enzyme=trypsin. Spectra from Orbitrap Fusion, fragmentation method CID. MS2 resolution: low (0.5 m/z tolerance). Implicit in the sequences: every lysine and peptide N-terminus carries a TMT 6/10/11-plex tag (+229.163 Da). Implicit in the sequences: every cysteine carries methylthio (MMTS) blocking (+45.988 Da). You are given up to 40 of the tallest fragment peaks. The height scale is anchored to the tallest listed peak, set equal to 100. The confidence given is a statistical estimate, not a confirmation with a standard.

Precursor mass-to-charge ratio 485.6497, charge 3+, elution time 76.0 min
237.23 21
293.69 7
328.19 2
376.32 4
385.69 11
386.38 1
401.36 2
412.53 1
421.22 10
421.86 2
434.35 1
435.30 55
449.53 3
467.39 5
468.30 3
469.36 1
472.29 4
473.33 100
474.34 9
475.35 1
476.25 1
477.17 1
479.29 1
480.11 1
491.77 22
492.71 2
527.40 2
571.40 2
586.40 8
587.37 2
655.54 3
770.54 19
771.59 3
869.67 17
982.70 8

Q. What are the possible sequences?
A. {"ALLQDVLPK": "confident, 99%"}

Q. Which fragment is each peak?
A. 237.23 (y2^2); 293.69 (y3^2); 328.19 (b4^2); 376.32 (y1); 385.69 (b5^2); 435.30 (b6^2); 473.33 (y2); 474.34 (y2 iso1); 491.77 (b7^2); 527.40 (b3); 586.40 (y3); 587.37 (y3 iso1); 655.54 (b4); 770.54 (b5); 771.59 (b5 iso1); 869.67 (b6); 982.70 (b7)

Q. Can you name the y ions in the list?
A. y1, y2 and y3.